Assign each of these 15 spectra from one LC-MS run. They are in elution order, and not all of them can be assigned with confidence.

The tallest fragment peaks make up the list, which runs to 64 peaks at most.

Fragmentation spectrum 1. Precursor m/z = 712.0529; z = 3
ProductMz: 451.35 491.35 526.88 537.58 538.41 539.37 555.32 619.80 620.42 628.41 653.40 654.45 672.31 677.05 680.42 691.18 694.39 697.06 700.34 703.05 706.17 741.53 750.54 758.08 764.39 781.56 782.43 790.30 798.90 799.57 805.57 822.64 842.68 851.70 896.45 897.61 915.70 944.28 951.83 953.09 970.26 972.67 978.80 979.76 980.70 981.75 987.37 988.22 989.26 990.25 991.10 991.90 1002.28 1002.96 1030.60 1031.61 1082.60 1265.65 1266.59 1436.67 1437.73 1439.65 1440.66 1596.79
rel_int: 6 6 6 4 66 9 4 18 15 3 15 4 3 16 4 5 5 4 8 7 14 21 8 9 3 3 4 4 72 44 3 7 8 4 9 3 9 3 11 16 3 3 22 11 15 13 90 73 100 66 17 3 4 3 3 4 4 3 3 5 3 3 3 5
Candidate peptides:
- [TMTpro]-GEEK[TMTpro]GENEN[Deamidated]SK[TMTpro] (99%)
PTMs: a TMTpro tag on the N-terminus, a TMTpro tag on K4, deamidation on N9 and a TMTpro tag on K11
Precursor error: -0.1 ppm
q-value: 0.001
Protein: Secretogranin-1 (Chgb, O35314)
Residues: 70-80
Species: Rattus norvegicus
Precursor neutral mass: 2133.137 Da
Residues the ladder does not order: G1-E2
Fragment annotation: y1+ (451.35), b2+ (491.35), b4++ (526.88), y2+ (538.41), y2+ isotope (539.37), b5++ (555.32), b6++ (619.80), b3+ (620.42), y3+ (653.40), y3+ isotope (654.45), b7++ (677.05), prec-H2O+++ (706.17), b8++ (741.53), y8++ (758.08), y4-H2O+ (764.39), y4+ (782.43), b9++ (798.90), y9++ (822.64), b10++ (842.68), y5+ (896.45), y5+ isotope (897.61), y7+ (1082.60), b9+ (1596.79)

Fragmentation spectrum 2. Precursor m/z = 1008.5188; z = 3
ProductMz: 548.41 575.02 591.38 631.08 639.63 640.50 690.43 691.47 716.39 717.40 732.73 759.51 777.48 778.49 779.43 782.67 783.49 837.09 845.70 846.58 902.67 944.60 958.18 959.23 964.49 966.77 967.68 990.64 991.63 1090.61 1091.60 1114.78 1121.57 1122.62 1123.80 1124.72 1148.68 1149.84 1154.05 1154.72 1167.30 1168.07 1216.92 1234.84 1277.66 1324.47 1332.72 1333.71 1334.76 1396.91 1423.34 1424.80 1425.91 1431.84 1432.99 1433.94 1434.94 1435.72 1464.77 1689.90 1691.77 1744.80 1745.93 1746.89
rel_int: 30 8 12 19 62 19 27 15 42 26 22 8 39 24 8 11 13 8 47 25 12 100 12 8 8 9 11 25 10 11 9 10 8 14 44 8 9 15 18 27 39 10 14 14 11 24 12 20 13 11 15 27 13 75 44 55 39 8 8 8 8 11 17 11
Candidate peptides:
- [TMTpro]-ASQVSPSEQN[Deamidated]PEADEK[TMTpro]PSGQATR via the M+1 peak (60%)
- [TMTpro]-ASQVSPSEQ[Deamidated]NPEADEK[TMTpro]PSGQATR via the M+1 peak (20%)
- [TMTpro]-ASQVSPSEQNPEADEK[TMTpro]PSGQATR via the M+2 peak (5%)
Protein: E3 ubiquitin-protein ligase TTC3 (Ttc3, D3ZSP7)
Residues: 1811-1833
Species: Rattus norvegicus
Precursor neutral mass: 3022.535 Da (M+1 peak)
Fragment annotation, assuming the first: y8++ (575.02), b3+ (591.38), y9++ (639.63), b4+ (690.43), b4+ isotope (691.47), y7+ (716.39), y11++ (732.73), b5-H2O+ (759.51), b5+ (777.48), b5+ isotope (778.49), y13++ (845.70), b7-NH3+ (944.60), y15-H2O++ (958.18), b8+ (1090.61), b8+ isotope (1091.60), y18-H2O++ (1114.78), y18++ (1123.80), y8+ (1148.68), b16++ (1154.05), y19++ (1167.30), y20++ (1216.92), y9+ (1277.66), y22++ (1324.47), b10+ (1333.71), b10+ isotope (1334.76), b22++ (1424.80), y13+ (1689.90), b14+ (1745.93), b14+ isotope (1746.89)

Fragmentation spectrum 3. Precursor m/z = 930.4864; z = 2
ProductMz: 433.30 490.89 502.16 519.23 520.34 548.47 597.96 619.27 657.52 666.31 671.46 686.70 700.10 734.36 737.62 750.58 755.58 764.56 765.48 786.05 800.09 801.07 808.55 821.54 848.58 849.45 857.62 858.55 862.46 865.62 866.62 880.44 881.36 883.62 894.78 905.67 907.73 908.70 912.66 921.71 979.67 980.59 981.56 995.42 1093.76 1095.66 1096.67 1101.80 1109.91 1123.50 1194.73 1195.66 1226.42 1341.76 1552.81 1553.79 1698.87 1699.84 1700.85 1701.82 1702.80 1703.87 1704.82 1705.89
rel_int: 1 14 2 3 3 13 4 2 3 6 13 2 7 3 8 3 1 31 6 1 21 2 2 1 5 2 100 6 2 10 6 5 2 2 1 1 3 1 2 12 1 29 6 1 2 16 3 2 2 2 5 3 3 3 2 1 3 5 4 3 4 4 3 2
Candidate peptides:
- [TMTpro]-K[TMTpro]QN[Deamidated]DVFGEADQ (99%)
PTMs: a TMTpro tag on the N-terminus, a TMTpro tag on K1 and deamidation on N3
Precursor error: +1.3 ppm
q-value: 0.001
Protein: Rab GDP dissociation inhibitor alpha (Gdi1, P50398)
Residues: 437-447
Species: Rattus norvegicus
Precursor neutral mass: 1858.958 Da
Residues the ladder does not order: G7-E8
Fragment annotation: y5+ (519.23), b5++ (597.96), y6+ (666.31), b6++ (671.46), b1+ (737.62), b8++ (764.56), b9++ (800.09), b2-NH3+ (848.58), b2-NH3+ isotope (849.45), b10++ (857.62), b2+ (865.62), b2+ isotope (866.62), y8+ (880.44), y8+ isotope (881.36), prec-H2O++ (921.71), b3+ (980.59), b3+ isotope (981.56), b4+ (1095.66), b4+ isotope (1096.67), y10+ (1123.50), b5+ (1194.73), b5+ isotope (1195.66), b6+ (1341.76)

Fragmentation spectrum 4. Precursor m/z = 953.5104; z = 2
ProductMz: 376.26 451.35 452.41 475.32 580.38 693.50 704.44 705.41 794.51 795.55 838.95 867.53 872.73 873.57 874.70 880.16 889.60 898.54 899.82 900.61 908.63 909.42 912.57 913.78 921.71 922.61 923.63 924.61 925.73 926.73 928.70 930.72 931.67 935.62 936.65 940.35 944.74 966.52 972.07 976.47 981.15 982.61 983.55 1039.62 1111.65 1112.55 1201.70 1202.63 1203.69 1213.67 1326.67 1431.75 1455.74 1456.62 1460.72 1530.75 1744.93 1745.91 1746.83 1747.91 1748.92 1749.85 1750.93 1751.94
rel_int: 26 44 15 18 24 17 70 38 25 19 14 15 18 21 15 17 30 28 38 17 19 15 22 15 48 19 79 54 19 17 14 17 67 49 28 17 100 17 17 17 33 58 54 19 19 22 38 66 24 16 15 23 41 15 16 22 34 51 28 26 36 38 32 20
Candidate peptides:
- [TMTpro]-AVN[Deamidated]DYDETLEK[TMTpro] (75%)
- [TMTpro]-AVNDYDETLEK[TMTpro] via the M+1 peak (15%)
Precursor neutral mass: 1905.006 Da
Fragment annotation, assuming the first: b1+ (376.26), y1+ (451.35), y1+ isotope (452.41), b2+ (475.32), y2+ (580.38), y3+ (693.50), y4+ (794.51), y5+ (923.63), y5+ isotope (924.61), prec-H2O++ (944.74), b6-NH3+ (966.52), b7+ (1112.55), y7+ (1201.70), b8+ (1213.67), b9+ (1326.67), y9+ (1431.75), b10+ (1455.74), b10+ isotope (1456.62), y10+ (1530.75)

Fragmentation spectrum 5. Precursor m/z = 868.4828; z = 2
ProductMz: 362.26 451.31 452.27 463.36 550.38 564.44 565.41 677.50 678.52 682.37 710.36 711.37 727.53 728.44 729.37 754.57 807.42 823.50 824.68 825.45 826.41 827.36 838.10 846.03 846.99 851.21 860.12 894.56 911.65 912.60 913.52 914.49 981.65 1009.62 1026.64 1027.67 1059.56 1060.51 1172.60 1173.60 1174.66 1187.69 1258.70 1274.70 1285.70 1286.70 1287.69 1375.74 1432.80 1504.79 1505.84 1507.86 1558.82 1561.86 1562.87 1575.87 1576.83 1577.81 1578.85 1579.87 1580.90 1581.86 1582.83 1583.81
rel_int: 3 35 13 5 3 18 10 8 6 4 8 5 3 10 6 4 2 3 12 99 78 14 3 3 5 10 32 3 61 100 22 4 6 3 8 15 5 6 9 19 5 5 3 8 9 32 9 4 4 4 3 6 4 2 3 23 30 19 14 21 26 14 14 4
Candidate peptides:
- [TMTpro]-GTSC[Carbamidomethyl]N[Deamidated]SFLLK[TMTpro] (99%)
PTMs: a TMTpro tag on the N-terminus, carbamidomethylation on C4, deamidation on N5 and a TMTpro tag on K10
Precursor error: +2.2 ppm
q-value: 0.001
Protein: Cocaine- and amphetamine-regulated transcript protein (Cartpt, P49192)
Residues: 118-127
Species: Rattus norvegicus
Precursor neutral mass: 1734.951 Da
Residues the ladder does not order: none
Fragment annotation: b1+ (362.26), y1+ (451.31), y1+ isotope (452.27), b2+ (463.36), b3+ (550.38), y2+ (564.44), y3+ (677.50), a4+ (682.37), b4+ (710.36), b5-H2O+ (807.42), y4+ (824.68), b5+ (825.45), y5+ (911.65), b6+ (912.60), b6+ isotope (913.52), y6-NH3+ (1009.62), y6+ (1026.64), b7+ (1059.56), b8+ (1172.60), b9+ (1285.70)

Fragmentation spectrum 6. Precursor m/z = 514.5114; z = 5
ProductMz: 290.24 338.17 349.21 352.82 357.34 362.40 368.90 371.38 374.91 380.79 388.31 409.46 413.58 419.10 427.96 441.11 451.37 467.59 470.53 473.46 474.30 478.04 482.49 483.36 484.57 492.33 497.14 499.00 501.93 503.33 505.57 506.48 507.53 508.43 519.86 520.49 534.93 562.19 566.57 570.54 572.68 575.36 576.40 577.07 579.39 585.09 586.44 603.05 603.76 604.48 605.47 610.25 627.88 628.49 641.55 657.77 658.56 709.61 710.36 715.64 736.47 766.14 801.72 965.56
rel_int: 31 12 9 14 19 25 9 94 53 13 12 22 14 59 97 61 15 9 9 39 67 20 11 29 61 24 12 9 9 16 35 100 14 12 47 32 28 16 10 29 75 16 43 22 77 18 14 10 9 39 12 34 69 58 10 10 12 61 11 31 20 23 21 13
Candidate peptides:
- [TMTpro]-VVTHLLALYN[Deamidated]QGHIK[TMTpro]PR (95%)
PTMs: a TMTpro tag on the N-terminus, deamidation on N10 and a TMTpro tag on K15
Precursor error: +0.4 ppm
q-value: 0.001
Protein: Synaptic vesicle membrane protein VAT-1 homolog (Vat1, Q3MIE4)
Residues: 352-368
Species: Rattus norvegicus
Precursor neutral mass: 2567.521 Da
Residues the ladder does not order: V1-V2, I14-R17
Fragment annotation: b4++ (371.38), y4++ (409.46), y8+++ (419.10), b5++ (427.96), y9+++ (473.46), y5++ (478.04), b6++ (484.57), b2+ (503.33), y6++ (506.48), b7++ (519.86), y11+++ (534.93), y7++ (570.54), y12+++ (572.68), a3+ or b8++ (576.40), b3-H2O+ (586.44), b3+ (604.48), b3+ isotope (605.47), y13+++ (610.25), y8++ (627.88), y9++ (709.61), b10++ (715.64), y10++ (766.14), y11++ (801.72)

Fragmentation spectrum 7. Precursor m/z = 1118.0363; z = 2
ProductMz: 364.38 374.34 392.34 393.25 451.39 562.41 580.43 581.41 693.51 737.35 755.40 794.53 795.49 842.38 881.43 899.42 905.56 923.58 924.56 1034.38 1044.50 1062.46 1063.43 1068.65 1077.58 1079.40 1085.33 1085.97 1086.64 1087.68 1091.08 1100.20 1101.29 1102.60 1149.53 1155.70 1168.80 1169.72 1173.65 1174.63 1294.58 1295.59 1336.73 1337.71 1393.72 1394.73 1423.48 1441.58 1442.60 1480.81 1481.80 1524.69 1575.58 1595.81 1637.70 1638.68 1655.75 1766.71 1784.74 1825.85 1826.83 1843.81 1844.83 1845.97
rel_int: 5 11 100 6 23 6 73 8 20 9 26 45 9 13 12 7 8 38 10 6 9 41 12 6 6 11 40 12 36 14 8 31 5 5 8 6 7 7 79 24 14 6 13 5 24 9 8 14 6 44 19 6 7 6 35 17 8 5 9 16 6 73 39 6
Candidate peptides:
- [TMTpro]-SPC[Trioxidation]DSGYSYETIEK[TMTpro] (85%)
PTMs: a TMTpro tag on the N-terminus, trioxidation on C3 and a TMTpro tag on K14
Precursor error: +1.5 ppm
Protein: Microtubule-associated protein 1B (Map1b, P15205)
Residues: 1908-1921
Species: Rattus norvegicus
Precursor neutral mass: 2234.058 Da
Residues the ladder does not order: P2-C3
Fragment annotation: a1+ (364.38), b1+ (392.34), b1+ isotope (393.25), y1+ (451.39), y2-H2O+ (562.41), y2+ (580.43), y2+ isotope (581.41), y3+ (693.51), b4-H2O+ (737.35), b4+ (755.40), y4+ (794.53), y4+ isotope (795.49), b5+ (842.38), b6-H2O+ (881.43), b6+ (899.42), y5-H2O+ (905.56), y5+ (923.58), y5+ isotope (924.56), a7+ (1034.38), b7-H2O+ (1044.50), b7+ (1062.46), b7+ isotope (1063.43), y6-H2O+ (1068.65), y6+ (1086.64), y6+ isotope (1087.68), b8+ (1149.53), y7-H2O+ (1155.70), y7+ (1173.65), y7+ isotope (1174.63), b9-H2O+ (1294.58), b9-H2O+ isotope (1295.59), y8+ (1336.73), y8+ isotope (1337.71), y9+ (1393.72), y9+ isotope (1394.73), b10-H2O+ (1423.48), b10+ (1441.58), b10+ isotope (1442.60), y10+ (1480.81), y10+ isotope (1481.80), b11-H2O+ (1524.69), y11+ (1595.81), b12-H2O+ (1637.70), b12-H2O+ isotope (1638.68), b12+ (1655.75), b13-H2O+ (1766.71), b13+ (1784.74), y13-H2O+ (1825.85), y13+ (1843.81), y13+ isotope (1844.83)

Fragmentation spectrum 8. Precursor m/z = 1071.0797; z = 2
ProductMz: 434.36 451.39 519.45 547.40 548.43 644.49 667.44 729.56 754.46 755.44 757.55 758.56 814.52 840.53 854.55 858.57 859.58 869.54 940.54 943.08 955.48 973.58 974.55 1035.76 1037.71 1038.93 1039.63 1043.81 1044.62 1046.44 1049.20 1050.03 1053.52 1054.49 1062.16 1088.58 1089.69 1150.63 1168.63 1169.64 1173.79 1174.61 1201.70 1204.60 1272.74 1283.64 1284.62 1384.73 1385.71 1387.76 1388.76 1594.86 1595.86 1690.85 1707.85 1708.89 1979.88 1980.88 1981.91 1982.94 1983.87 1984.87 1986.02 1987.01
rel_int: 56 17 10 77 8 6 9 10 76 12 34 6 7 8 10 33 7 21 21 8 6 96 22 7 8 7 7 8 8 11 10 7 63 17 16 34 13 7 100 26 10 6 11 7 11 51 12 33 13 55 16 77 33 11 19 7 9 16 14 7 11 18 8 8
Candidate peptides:
- [TMTpro]-ELPITN[Deamidated]DIADSSEK[TMTpro] (99%)
PTMs: a TMTpro tag on the N-terminus, deamidation on N6 and a TMTpro tag on K14
Precursor error: +2.4 ppm
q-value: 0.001
Precursor neutral mass: 2140.145 Da
Residues the ladder does not order: S12-E13
Fragment annotation: b1+ (434.36), y1+ (451.39), a2+ (519.45), b2+ (547.40), b2+ isotope (548.43), b3+ (644.49), y3+ (667.44), a4+ (729.56), y4+ (754.46), y4+ isotope (755.44), b4+ (757.55), b4+ isotope (758.56), b5-H2O+ (840.53), y13++ (854.55), b5+ (858.57), b5+ isotope (859.58), y5+ (869.54), y6+ (940.54), b6-H2O+ (955.48), b6+ (973.58), b6+ isotope (974.55), y7-H2O+ (1035.76), y7+ (1053.52), y7+ isotope (1054.49), prec-H2O++ (1062.16), b7+ (1088.58), b7+ isotope (1089.69), y8-H2O+ (1150.63), y8+ (1168.63), y8+ isotope (1169.64), b8+ (1201.70), b9+ (1272.74), y9+ (1283.64), y9+ isotope (1284.62), y10+ (1384.73), y10+ isotope (1385.71), b10+ (1387.76), b10+ isotope (1388.76), y12+ (1594.86), y12+ isotope (1595.86), b13+ (1690.85), y13+ (1707.85), y13+ isotope (1708.89)

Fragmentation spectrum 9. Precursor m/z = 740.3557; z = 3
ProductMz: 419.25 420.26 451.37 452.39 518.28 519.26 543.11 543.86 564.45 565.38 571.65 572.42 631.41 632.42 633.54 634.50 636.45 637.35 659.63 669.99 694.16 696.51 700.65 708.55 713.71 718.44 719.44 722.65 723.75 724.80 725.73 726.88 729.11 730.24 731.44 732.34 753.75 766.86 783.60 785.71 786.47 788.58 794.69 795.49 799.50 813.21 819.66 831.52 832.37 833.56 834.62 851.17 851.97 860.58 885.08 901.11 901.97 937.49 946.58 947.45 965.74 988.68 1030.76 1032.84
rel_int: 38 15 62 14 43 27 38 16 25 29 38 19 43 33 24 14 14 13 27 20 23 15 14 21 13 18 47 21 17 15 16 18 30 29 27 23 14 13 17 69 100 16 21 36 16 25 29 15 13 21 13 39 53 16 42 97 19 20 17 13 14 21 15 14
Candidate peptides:
- [TMTpro]-QC[Carbamidomethyl]TDQFGMDTVLVEDR via the M+1 peak (98%)
PTMs: a TMTpro tag on the N-terminus and carbamidomethylation on C2
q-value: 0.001
Protein: FAM20 C-terminal domain-containing protein (Fam20b, A6ID16)
Residues: 388-403
Species: Rattus norvegicus
Precursor neutral mass: 2218.045 Da (M+1 peak)
Residues the ladder does not order: Q1-Q5, F6-M8, T10-V11, E14-R16
Fragment annotation: y3+ (419.25), y3+ isotope (420.26), y4+ (518.28), a2+ (565.38), y5+ (631.41), b11++ (794.69), y7+ (831.52), b12++ (851.17), b5+ (937.49), y8+ (946.58), y8+ isotope (947.45)

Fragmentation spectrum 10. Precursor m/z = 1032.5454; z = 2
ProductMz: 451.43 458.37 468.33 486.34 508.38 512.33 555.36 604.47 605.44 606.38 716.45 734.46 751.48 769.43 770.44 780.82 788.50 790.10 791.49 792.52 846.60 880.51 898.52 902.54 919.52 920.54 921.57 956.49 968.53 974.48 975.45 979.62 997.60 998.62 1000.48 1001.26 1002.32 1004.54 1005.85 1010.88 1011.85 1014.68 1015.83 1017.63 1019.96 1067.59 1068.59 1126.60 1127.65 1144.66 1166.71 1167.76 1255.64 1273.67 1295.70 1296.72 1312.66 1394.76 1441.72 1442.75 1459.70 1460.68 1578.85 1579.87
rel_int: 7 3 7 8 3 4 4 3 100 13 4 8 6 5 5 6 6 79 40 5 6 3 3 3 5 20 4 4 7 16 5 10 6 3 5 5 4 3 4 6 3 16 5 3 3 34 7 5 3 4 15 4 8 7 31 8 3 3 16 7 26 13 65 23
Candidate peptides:
- VGDTIPSVEVFEGEPGK[TMTpro] (99%)
PTMs: a TMTpro tag on K17
Precursor error: +0.7 ppm
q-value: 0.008
Protein: Peroxiredoxin-5, mitochondrial (Prdx5, Q9R063)
Residues: 57-73
Species: Rattus norvegicus
Precursor neutral mass: 2063.076 Da
Residues the ladder does not order: V1-T4, P6-S7
Fragment annotation: y1+ (451.43), a5+ (458.37), b5-H2O+ (468.33), b5+ (486.34), y2+ (508.38), a6+ (555.36), y3+ (605.44), y3+ isotope (606.38), y4-H2O+ (716.45), y4+ (734.46), b8-H2O+ (751.48), b8+ (769.43), y12++ (790.10), y5+ (791.49), y5+ isotope (792.52), y13++ (846.60), b9-H2O+ (880.51), b9+ (898.52), y6-H2O+ (902.54), y6+ (920.54), y6+ isotope (921.57), b10-H2O+ (979.62), b10+ (997.60), b10+ isotope (998.62), y7+ (1067.59), y7+ isotope (1068.59), b11-H2O+ (1126.60), b11-H2O+ isotope (1127.65), b11+ (1144.66), y8+ (1166.71), y8+ isotope (1167.76), b12-H2O+ (1255.64), b12+ (1273.67), y9+ (1295.70), y9+ isotope (1296.72), b13-H2O+ (1312.66), y10+ (1394.76), b14-H2O+ (1441.72), b14-H2O+ isotope (1442.75), b14+ (1459.70), b14+ isotope (1460.68), y12+ (1578.85), y12+ isotope (1579.87)

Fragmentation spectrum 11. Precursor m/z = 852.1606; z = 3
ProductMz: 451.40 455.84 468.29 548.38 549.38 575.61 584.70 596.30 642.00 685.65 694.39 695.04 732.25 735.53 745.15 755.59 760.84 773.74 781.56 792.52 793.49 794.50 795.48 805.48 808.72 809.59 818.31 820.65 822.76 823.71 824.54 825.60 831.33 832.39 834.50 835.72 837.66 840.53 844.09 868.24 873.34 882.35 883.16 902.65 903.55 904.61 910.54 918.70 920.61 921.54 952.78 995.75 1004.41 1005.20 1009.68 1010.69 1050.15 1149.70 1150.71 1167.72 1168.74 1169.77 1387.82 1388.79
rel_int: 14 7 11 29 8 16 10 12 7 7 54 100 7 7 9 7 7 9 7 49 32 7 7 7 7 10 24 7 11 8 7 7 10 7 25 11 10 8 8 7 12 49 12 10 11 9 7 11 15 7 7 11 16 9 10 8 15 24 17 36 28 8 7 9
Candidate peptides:
- [TMTpro]-LHIIEVGTPPTGN[Deamidated]QPFPK[TMTpro] (85%)
PTMs: a TMTpro tag on the N-terminus, deamidation on N13 and a TMTpro tag on K18
Precursor error: +5.8 ppm
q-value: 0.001
Protein: Clathrin heavy chain 1 (Cltc, P11442)
Residues: 228-245
Species: Rattus norvegicus
Precursor neutral mass: 2553.460 Da
Residues the ladder does not order: L1-I4, P9-T11, G12-N13, P15-F16
Fragment annotation: y1+ (451.40), b5++ (455.84), y2+ (548.38), y2+ isotope (549.38), b8++ (584.70), y10++ (694.39), b11++ (732.25), y11++ (745.15), y12++ (773.74), b4+ (781.56), y4+ (792.52), y4+ isotope (793.49), b13++ (818.31), b14++ (882.35), y5-H2O+ (902.65), y5-NH3+ (903.55), b5+ (910.54), y5+ (920.61), b16++ (1004.41), b6+ (1009.68), b6+ isotope (1010.69), b8-H2O+ (1149.70), b8-H2O+ isotope (1150.71), b8+ (1167.72), b8+ isotope (1168.74), y10+ (1387.82)

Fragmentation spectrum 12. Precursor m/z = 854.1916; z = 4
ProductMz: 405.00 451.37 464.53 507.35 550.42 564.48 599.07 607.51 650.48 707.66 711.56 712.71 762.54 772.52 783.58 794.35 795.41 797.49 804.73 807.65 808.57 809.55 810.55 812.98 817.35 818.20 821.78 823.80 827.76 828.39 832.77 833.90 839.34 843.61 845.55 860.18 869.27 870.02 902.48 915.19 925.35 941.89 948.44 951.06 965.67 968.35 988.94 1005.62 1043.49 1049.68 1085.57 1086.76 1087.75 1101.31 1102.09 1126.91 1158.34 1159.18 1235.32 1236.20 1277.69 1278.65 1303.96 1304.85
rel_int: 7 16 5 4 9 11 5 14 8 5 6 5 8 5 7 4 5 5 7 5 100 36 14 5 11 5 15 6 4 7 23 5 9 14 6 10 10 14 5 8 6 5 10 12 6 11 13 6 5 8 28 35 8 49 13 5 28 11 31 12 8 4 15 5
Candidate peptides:
- [TMTpro]-TTPTGWTLDQC[Carbamidomethyl]IQTGVDNPGHPFIK[TMTpro] with a sodium ion in place of a proton (+21.982 Da); the site is not settled (90%)
Protein: Creatine kinase U-type, mitochondrial (Ckmt1, P25809)
Residues: 80-104
Species: Rattus norvegicus
Precursor neutral mass: 3412.737 Da
Fragment annotation: y4++ (405.00), y1+ (451.37), b2+ (507.35), y7++ (550.42), y2+ (564.48), y8++ (607.51), y3+ (711.56), b5+ (762.54), y12++ (804.73), y4+ (808.57), y4+ isotope (809.55), b6+ (948.44), b7+ (1049.68), b17++ (1101.31), b18++ (1158.34), b20++ (1235.32), b9+ (1277.69), b9+ isotope (1278.65), b21++ (1303.96)

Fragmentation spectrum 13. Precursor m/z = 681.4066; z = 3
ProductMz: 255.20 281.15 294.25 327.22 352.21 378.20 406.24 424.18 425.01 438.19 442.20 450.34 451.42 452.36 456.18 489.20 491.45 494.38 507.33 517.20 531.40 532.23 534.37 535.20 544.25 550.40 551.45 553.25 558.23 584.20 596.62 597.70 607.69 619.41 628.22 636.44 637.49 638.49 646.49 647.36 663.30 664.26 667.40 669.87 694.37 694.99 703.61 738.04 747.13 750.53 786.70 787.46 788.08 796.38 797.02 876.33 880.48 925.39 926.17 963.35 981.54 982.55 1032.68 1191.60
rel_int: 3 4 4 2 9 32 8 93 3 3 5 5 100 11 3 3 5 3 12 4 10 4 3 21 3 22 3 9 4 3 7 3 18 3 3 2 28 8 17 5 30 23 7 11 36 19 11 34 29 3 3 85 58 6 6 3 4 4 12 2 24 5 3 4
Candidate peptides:
- [TMTpro]-FAN[Deamidated]EITPITISVK[TMTpro] (95%)
PTMs: a TMTpro tag on the N-terminus, deamidation on N3 and a TMTpro tag on K13
Precursor error: +1.1 ppm
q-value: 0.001
Protein: Acetyl-CoA acetyltransferase, mitochondrial (Acat1, P17764)
Residues: 228-240
Species: Rattus norvegicus
Precursor neutral mass: 2041.198 Da
Residues the ladder does not order: F1-I5, P7-I8
Fragment annotation: y1+ (451.42), b6++ (491.45), y7++ (531.40), y2+ (550.40), y2+ isotope (551.45), y3-H2O+ (619.41), y3+ (637.49), b10++ (703.61), b11-H2O++ (738.04), b11++ (747.13), y4+ (750.53), b12-H2O++ (787.46), b5+ (880.48), b6+ (981.54), b6+ isotope (982.55), b8+ (1191.60)

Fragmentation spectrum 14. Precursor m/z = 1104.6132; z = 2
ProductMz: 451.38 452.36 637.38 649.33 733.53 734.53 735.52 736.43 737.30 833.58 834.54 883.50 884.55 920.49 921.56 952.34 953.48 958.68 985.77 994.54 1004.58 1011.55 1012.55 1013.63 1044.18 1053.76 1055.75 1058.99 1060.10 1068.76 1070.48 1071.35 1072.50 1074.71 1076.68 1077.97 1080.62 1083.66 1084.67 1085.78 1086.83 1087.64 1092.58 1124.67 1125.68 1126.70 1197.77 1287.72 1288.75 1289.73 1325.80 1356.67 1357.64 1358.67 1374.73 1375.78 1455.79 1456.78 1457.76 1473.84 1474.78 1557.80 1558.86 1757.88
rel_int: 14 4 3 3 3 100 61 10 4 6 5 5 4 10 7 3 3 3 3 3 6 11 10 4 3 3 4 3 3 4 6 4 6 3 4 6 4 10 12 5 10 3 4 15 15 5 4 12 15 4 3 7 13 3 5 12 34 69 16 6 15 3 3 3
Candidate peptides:
- [TMTpro]-ALC[Carbamidomethyl]SFQIYSVPWK[TMTpro] via the M+1 peak (95%)
PTMs: a TMTpro tag on the N-terminus, carbamidomethylation on C3 and a TMTpro tag on K13
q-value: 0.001
Protein: Cystatin-C (Cst3, P14841)
Residues: 115-127
Species: Rattus norvegicus
Precursor neutral mass: 2207.212 Da (M+1 peak)
Residues the ladder does not order: A1-C3
Fragment annotation: y1+ (451.38), y1+ isotope (452.36), y2+ (637.38), b3+ (649.33), y3+ (734.53), y3+ isotope (735.52), b4+ (736.43), b4+ isotope (737.30), y4+ (833.58), b5+ (883.50), y5+ (920.49), y5+ isotope (921.56), b6-NH3+ (994.54), b6+ (1011.55), y6+ (1083.66), b7+ (1124.67), b8+ (1287.72), b9-H2O+ (1356.67), b9-NH3+ (1357.64), b9-NH3+ isotope (1358.67), b9+ (1374.73), b10-H2O+ (1455.79), b10-NH3+ (1456.78), b10-NH3+ isotope (1457.76), b10+ (1473.84), y10+ (1558.86)

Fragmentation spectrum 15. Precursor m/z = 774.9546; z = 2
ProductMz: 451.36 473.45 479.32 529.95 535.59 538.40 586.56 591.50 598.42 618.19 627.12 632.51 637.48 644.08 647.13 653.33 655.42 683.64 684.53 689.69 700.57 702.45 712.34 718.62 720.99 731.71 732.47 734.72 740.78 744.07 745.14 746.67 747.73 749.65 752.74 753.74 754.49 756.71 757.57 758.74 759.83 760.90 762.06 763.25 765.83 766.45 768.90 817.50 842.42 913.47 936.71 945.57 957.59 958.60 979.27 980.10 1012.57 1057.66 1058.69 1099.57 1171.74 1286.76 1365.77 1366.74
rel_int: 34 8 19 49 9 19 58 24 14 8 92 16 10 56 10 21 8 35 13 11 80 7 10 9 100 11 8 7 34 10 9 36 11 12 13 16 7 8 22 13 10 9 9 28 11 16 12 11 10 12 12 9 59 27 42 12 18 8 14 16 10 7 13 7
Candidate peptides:
- [TMTpro]-TIIGGAQIIDLM (90%)
PTMs: a TMTpro tag on the N-terminus
Precursor error: +1.9 ppm
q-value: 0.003
Protein: Selenocysteine-specific elongation factor (Eefsec, A0A8I6AN39)
Residues: 88-99
Species: Rattus norvegicus
Precursor neutral mass: 1547.895 Da
Residues the ladder does not order: T1-I3, L11-M12
Fragment annotation: y4-H2O+ (473.45), b3+ (632.51), b4+ (689.69), a5+ (718.62), b5+ (746.67), b5+ isotope (747.73), prec-H2O++ (765.83), b6+ (817.50), y8-H2O+ (842.42), b7+ (945.57), y10-H2O+ (1012.57), b8+ (1058.69), b9+ (1171.74), b10+ (1286.76)

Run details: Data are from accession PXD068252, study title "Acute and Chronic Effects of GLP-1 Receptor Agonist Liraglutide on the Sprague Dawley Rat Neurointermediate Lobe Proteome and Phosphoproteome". The sample comes from Rattus norvegicus. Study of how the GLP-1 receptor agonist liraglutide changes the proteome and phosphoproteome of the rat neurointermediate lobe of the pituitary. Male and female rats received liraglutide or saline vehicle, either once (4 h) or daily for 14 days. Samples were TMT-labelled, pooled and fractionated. Trypsin digestion, TMTpro 16-plex labelling, high pH reversed-phase fractionation (20 fractions), optional TiO2/FeNTA phosphopeptide enrichment, nano-LC-MS/MS on Orbitrap Fusion Lumos. Conditions of this sample: material: neurointermediate lobe of pituitary; strain: Sprague Dawley; fraction: 12. Digest: trypsin. Acquired on Orbitrap Fusion Lumos with CID. Low-resolution MS/MS; allow 0.5 m/z on fragment masses.